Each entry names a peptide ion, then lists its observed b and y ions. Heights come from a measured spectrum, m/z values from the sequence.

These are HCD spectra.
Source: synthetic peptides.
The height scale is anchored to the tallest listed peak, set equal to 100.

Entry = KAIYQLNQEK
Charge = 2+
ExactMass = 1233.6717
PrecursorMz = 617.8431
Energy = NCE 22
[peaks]
1106.5841,100%(y9)  922.4629,97%(y7)  1035.5470,76%(y8)  313.2234,54%(b3)  631.3409,43%(y5)
759.3995,42%(y6)  1088.5735,36%(b9)  518.2569,35%(y4)  200.1394,33%(b2)  147.1128,29%(y1)
476.2867,28%(b4)  717.4294,22%(b6)  276.1554,21%(y2)  604.3453,18%(b5)  959.5309,14%(b8)
544.7904,10%(b9 2+)  404.2140,9%(y3)  831.4723,8%(b7)  480.2691,6%(b8 2+)  461.7351,5%(y7 2+)
553.7957,4%(y9 2+)

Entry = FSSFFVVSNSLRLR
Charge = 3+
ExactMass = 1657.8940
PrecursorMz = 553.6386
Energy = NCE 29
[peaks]
712.9041,100%(y12 2+)  756.4201,64%(y13 2+)  595.8538,59%(y10 2+)  522.3196,34%(y9 2+)  669.3881,28%(y11 2+)
235.1077,19%(b2)  472.7854,18%(y8 2+)  175.1190,11%(y1)  423.2512,3%(y7 2+)  288.2030,3%(y2)
322.1397,2%(b3)

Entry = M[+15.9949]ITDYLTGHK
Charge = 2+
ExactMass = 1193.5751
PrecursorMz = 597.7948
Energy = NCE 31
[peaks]
934.4629,100%(y8)  833.4152,28%(y7)  261.1267,25%(b2)  442.2408,23%(y4)  718.3882,22%(y6)
284.1717,14%(y2)  555.3250,14%(y5)  341.1932,13%(y3)  147.1128,13%(y1)  1047.5470,10%(y9)
362.1744,9%(b3)  477.2014,6%(b4)  467.7351,6%(y8 2+)  640.2647,1%(b5)

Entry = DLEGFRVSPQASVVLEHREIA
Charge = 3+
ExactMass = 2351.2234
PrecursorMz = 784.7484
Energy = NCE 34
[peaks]
867.4683,100%(y7)  966.5367,90%(y8)  625.3416,87%(y5)  754.3842,71%(y6)  229.1183,59%(b2)
904.4523,56%(b8)  600.8040,39%(b11 2+)  565.2855,26%(b10 2+)  483.7720,25%(y8 2+)  488.2827,22%(y4)
1152.6372,21%(y10)  1065.6051,21%(y9)  434.2378,21%(y7 2+)  1062.5635,20%(y19 2+)  644.3200,18%(b12 2+)
998.0422,18%(y18 2+)  358.1609,16%(b3)  1129.5636,14%(b10)  1287.6328,13%(b12)  313.1745,13%(y5 2+)
718.3519,13%(b6)  1223.6743,11%(y11)  817.4203,11%(b7)  576.8222,9%(y10 2+)  1386.7012,8%(b13)
1200.6007,8%(b11)  501.2562,8%(b9 2+)  533.3062,8%(y9 2+)  377.6957,5%(y6 2+)  415.1823,5%(b4)
452.7298,5%(b8 2+)  724.8964,5%(y13 2+)  612.3408,4%(y11 2+)  693.8542,3%(b13 2+)  743.3884,3%(b14 2+)
203.1390,3%(y2)  969.5314,2%(y17 2+)  562.2507,2%(b5)

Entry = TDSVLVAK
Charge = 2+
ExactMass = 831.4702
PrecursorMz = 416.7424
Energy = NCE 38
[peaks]
147.1128,100%(y1)  217.0819,75%(b2)  218.1499,36%(y2)  317.2183,20%(y3)  430.3024,16%(y4)
616.4028,7%(y6)

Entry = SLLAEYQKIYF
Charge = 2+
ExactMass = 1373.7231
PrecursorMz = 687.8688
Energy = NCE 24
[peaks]
1046.5880,100%(b9)  329.1496,59%(y2)  1061.5303,35%(y8)  201.1234,32%(b2)  314.2074,28%(b3)
933.5040,27%(b8)  1209.6514,22%(b10)  990.4931,22%(y7)  861.4505,21%(y6)  166.0863,19%(y1)
467.2556,14%(b8 2+)  1174.6143,14%(y9)  385.2445,10%(b4)  805.4091,9%(b7)  570.3286,9%(y4)
587.8108,8%(y9 2+)  514.2871,8%(b5)  698.3872,8%(y5)  523.7977,6%(b9 2+)  677.3505,5%(b6)
605.3293,2%(b10 2+)

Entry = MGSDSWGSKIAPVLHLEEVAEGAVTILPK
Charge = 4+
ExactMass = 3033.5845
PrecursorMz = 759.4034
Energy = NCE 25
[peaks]
969.4749,100%(b18 2+)  968.5220,94%(y28 3+)  244.1656,75%(y2)  571.3813,74%(y5)  798.5084,73%(y8)
1019.0092,63%(b19 2+)  1054.5277,63%(b20 2+)  670.4498,46%(y6)  927.5510,41%(y9)  1183.0782,36%(b23 2+)
949.5148,36%(y27 3+)  1147.5597,35%(b22 2+)  357.2496,29%(y3)  703.3542,29%(b20 3+)  765.3755,24%(b22 3+)
998.5881,23%(y10)  646.6524,23%(b18 3+)  840.4323,21%(b16 2+)  470.3337,19%(y4)  746.3684,18%(b21 3+)
1119.0490,18%(b21 2+)  679.6752,16%(b19 3+)  560.7582,15%(b11 2+)  189.0692,15%(b2)  958.0486,15%(y18 2+)
147.1128,15%(y1)  741.4869,15%(y7)  920.5042,13%(y26 3+)  904.9536,13%(b17 2+)  1120.5092,13%(b11)
963.5002,12%(b28 3+)  803.4460,12%(y15 2+)  335.7285,10%(y6 2+)  499.7977,9%(y10 2+)  1355.7417,9%(y13)
276.1013,9%(b3)  783.8903,8%(b15 2+)  882.1618,7%(y25 3+)  399.7578,6%(y8 2+)  678.3745,5%(y13 2+)
522.9293,5%(b15 3+)

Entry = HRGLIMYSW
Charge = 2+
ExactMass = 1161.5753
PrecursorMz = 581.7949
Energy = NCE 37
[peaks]
205.0972,100%(y1)  708.3974,44%(b6)  292.1292,39%(y2)  577.3569,32%(b5)  871.4607,15%(b7)
289.1821,15%(b5 2+)  464.2728,10%(b4)  294.1673,10%(b2)  354.7023,7%(b6 2+)

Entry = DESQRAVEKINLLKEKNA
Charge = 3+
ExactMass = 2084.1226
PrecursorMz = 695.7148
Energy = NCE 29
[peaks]
578.8015,100%(b10 2+)  915.4166,90%(b8)  929.5414,62%(y8)  786.3741,59%(b7)  702.4145,59%(y6)
941.5233,56%(b16 2+)  635.8229,49%(b11 2+)  1043.5116,49%(b9)  589.3304,49%(y5)  204.0979,45%(y2)
692.3650,34%(b12 2+)  877.4758,33%(b15 2+)  521.8164,27%(y9 2+)  332.1928,27%(y3)  815.4985,24%(y7)
812.9545,24%(b14 2+)  245.0768,22%(b2)  687.3057,21%(b6)  748.9070,20%(b13 2+)  585.8639,19%(y10 2+)
461.2354,19%(y4)  1042.6255,16%(y9)  522.2595,12%(b9 2+)  465.2744,12%(y8 2+)  1156.5957,10%(b10)
344.1565,9%(b6 2+)  921.0338,8%(y16 2+)  1170.7205,6%(y10)  458.2120,4%(b8 2+)  332.1089,4%(b3)
393.6907,4%(b7 2+)